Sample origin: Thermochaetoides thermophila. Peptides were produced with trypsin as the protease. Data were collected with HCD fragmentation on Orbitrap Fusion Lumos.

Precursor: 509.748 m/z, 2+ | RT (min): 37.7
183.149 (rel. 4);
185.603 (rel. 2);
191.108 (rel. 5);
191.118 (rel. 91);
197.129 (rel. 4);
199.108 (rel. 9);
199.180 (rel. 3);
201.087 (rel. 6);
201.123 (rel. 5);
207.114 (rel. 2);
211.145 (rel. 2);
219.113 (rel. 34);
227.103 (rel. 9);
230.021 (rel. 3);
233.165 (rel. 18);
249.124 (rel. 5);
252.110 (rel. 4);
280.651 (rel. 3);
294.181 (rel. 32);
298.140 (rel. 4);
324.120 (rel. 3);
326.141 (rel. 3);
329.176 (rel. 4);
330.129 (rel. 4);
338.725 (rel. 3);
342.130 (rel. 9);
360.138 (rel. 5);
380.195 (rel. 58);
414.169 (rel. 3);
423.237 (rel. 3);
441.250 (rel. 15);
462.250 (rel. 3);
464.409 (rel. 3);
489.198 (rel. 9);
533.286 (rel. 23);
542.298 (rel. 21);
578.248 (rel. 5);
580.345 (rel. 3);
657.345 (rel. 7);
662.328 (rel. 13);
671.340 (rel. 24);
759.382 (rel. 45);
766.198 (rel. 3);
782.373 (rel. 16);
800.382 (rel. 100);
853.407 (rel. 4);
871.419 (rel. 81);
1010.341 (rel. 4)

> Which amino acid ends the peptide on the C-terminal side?
Lysine, symbol K.

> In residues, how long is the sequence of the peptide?
8 amino acid residues.

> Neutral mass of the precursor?
M = (m/z − 1.00728) × 2 = 1017.481 Da.

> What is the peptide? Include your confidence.
FAEETFFK
Confidence: high

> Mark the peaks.
191.118: a2, 201.087: internal-AE, 219.113: b2, 249.124: internal-TF, 294.181: y2, 330.129: internal-AEE, 342.130: internal-EET-H2O, 360.138: internal-EET, 423.237: y3-H2O, 441.250: y3, 542.298: y4, 578.248: b5, 671.340: y5, 782.373: y6-H2O, 800.382: y6, 853.407: y7-H2O, 871.419: y7